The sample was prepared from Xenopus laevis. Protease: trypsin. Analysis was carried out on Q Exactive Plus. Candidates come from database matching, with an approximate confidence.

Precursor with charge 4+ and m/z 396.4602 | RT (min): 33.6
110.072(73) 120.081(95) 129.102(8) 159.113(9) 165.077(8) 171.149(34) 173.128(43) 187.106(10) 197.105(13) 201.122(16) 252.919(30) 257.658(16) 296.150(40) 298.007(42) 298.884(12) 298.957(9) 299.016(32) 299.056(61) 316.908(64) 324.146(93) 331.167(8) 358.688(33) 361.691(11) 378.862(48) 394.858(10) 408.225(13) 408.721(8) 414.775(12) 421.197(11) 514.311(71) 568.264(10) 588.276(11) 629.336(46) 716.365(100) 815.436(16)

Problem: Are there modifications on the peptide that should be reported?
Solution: Negative.

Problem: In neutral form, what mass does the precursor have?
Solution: M = (m/z − 1.00728) × 4 = 1581.812 Da.

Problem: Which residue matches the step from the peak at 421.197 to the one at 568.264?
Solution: The residue matching the gap of 147.067 is phenylalanine (F), residue mass 147.068.

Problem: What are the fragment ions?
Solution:
* 514.311 = y5
* 257.658 = y5^2
* 629.336 = y6
* 716.365 = y7
* 358.688 = y7^2
* 815.436 = y8
* 408.225 = y8^2
* 324.146 = b2
* 421.197 = b3
* 568.264 = b4
* 129.102 = y1-H2O
* 296.150 = a2
* 159.113 = internal VS-CO
* 173.128 = internal TV-CO
* 187.106 = internal VS
* 201.122 = internal TV
* 110.072 = imm. H
* 120.081 = imm. F

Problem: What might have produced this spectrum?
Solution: HWPFTVVSDGGRPK [0.99]